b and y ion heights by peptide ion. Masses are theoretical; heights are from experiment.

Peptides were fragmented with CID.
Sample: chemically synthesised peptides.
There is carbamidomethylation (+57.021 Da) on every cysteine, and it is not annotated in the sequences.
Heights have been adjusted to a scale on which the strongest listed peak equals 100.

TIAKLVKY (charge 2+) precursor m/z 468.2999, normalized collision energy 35
1. (182.081, 23) [y1+]
2. (215.139, 33) [b2+]
3. (286.176, 6) [b3+]
4. (310.176, 14) [y2+]
5. (313.715, 2) [b6++]
6. (361.234, 19) [y6++]
7. (377.763, 15) [b7++]
8. (409.245, 7) [y3+]
9. (414.271, 4) [b4+]
10. (417.776, 11) [y7++]
11. (522.329, 15) [y4+]
12. (527.355, 8) [b5+]
13. (626.424, 35) [b6+]
14. (650.424, 12) [y5+]
15. (721.461, 100) [y6+]
16. (754.519, 20) [b7+]

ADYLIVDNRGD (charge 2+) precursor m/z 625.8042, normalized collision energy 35
1. (347.167, 2) [y3+]
2. (350.135, 12) [b3+]
3. (461.210, 9) [y4+]
4. (463.219, 21) [b4+]
5. (530.775, 7) [b9++]
6. (532.772, 10) [y9++]
7. (559.285, 10) [b10++]
8. (576.303, 85) [b5+]
9. (675.371, 100) [b6+]
10. (788.390, 35) [y7+]
11. (790.398, 6) [b7+]
12. (901.474, 8) [y8+]
13. (1060.542, 5) [b9+]

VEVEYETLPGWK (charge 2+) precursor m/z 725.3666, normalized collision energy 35
1. (229.118, 12) [b2+]
2. (328.187, 6) [b3+]
3. (333.192, 1) [y2+]
4. (390.214, 3) [y3+]
5. (457.229, 9) [b4+]
6. (487.266, 100) [y4+]
7. (497.256, 1) [y8++]
8. (600.350, 22) [y5+]
9. (611.311, 17) [y10++]
10. (620.293, 10) [b5+]
11. (675.832, 2) [y11++]
12. (701.398, 22) [y6+]
13. (749.335, 9) [b6+]
14. (830.441, 29) [y7+]
15. (850.383, 9) [b7+]
16. (963.467, 41) [b8+]
17. (993.504, 37) [y8+]
18. (1060.520, 1) [b9+]
19. (1122.547, 22) [y9+]
20. (1221.615, 24) [y10+]
21. (1303.620, 4) [b11+]

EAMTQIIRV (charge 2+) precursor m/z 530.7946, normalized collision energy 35
1. (201.087, 10) [b2+]
2. (250.681, 3) [y4++]
3. (274.187, 63) [y2+]
4. (332.127, 6) [b3+]
5. (365.235, 29) [y6++]
6. (387.271, 52) [y3+]
7. (430.755, 27) [y7++]
8. (433.175, 6) [b4+]
9. (466.273, 10) [y8++]
10. (472.255, 100) [b8++]
11. (500.355, 51) [y4+]
12. (561.234, 4) [b5+]
13. (628.414, 27) [y5+]
14. (674.318, 7) [b6+]
15. (729.462, 21) [y6+]
16. (787.402, 15) [b7+]
17. (860.502, 10) [y7+]
18. (931.539, 2) [y8+]
19. (943.503, 5) [b8+]